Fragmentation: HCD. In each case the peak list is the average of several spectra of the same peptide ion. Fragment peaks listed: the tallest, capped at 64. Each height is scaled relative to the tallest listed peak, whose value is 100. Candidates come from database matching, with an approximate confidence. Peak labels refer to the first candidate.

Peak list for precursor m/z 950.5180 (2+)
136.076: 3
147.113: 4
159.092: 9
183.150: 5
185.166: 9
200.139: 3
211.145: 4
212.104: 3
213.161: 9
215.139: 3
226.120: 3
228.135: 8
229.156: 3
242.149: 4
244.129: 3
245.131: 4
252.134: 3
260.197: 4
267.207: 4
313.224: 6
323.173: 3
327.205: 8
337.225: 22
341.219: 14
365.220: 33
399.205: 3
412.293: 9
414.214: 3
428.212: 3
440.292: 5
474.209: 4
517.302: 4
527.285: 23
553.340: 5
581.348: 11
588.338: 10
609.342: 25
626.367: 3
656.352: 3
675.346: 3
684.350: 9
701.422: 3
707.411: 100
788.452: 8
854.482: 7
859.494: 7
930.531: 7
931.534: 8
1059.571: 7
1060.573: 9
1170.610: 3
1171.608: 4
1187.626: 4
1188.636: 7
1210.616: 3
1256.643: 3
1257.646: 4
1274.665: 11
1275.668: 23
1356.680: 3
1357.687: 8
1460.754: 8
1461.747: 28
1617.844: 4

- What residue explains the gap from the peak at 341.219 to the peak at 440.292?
  Spacing 99.073 -> valine (V), residue mass 99.068.

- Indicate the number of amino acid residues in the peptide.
  Peptide length = 18 residues.

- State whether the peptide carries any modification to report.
  No, nothing to report.

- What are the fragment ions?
    147.11 y1+ +K
  260.20 y2+ +I
  517.30 y4+ +QE
  588.34 y5+ +A
  701.42 y6+ +I
  788.45 y7+ +S
  859.49 y8+ +A
  930.53 y9+ +A
  1059.57 y10+ +E
  1187.63 y11+ +Q
  1274.67 y12+ +S
  1460.75 y13+ +W
  213.16 b2+ +VL
  341.22 b4+ +AG
  440.29 b5+ +V
  626.37 b6+ +W
  1170.61 y11-NH3+
  1256.64 y12-H2O+
  1257.65 y12-NH3+
  185.17 a2+
  313.22 a4+
  412.29 a5+
  228.14 int(AGV)
  242.15 int(LAG)
  414.21 int(AGVW)
  159.09 imm(W)
  931.53 y9+ isotope
  1171.61 y11-NH3+ isotope

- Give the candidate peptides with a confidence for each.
  - VLAGVWSQEAASIAQEIK: fairly confident, 90%

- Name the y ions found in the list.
  y1, y2, y4, y5, y6, y7, y8, y9, y10, y11, y12 and y13.

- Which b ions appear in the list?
  b2, b4, b5 and b6.

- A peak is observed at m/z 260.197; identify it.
  m/z 260.197 is due to y2+, that is, the last 2 residues (IK), charge 1+.